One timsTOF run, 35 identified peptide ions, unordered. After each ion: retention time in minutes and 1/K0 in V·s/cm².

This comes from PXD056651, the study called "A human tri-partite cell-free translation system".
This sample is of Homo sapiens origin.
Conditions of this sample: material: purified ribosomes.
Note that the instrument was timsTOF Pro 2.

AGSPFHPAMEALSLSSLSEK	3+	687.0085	82.0	0.845
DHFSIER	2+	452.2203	24.6	0.796
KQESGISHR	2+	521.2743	2.7	0.825
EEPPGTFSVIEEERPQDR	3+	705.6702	58.7	0.911
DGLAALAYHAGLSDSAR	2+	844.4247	69.1	1.108
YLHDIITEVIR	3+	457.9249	77.0	0.782
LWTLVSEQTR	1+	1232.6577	66.0	1.542
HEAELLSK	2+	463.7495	16.9	0.807
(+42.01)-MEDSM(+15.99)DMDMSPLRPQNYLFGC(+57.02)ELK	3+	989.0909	104.0	1.025
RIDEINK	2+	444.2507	11.8	0.786
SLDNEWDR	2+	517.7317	34.6	0.819
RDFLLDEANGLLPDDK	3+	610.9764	83.5	0.808
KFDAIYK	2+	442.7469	26.8	0.795
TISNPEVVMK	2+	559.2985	43.1	0.887
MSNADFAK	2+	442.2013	20.1	0.777
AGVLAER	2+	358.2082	18.5	0.698
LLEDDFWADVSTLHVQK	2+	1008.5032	94.0	1.252
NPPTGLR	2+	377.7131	17.2	0.734
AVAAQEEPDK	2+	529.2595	11.8	0.830
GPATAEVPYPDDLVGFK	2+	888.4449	84.3	1.094
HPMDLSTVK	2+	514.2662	26.3	0.850
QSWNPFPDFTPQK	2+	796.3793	85.8	1.015
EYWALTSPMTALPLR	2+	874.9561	104.1	1.102
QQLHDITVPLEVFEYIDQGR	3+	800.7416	104.2	0.948
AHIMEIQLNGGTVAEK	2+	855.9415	55.2	1.083
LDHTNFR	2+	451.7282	14.6	0.802
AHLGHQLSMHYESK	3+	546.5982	20.3	0.833
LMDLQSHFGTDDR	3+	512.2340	52.9	0.764
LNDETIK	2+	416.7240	16.8	0.757
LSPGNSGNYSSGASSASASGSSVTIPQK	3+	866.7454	46.1	1.112
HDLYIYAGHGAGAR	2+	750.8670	30.9	1.025
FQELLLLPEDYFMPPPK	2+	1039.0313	104.8	1.183
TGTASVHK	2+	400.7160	5.2	0.743
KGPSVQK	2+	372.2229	6.4	0.715
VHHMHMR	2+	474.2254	4.8	0.802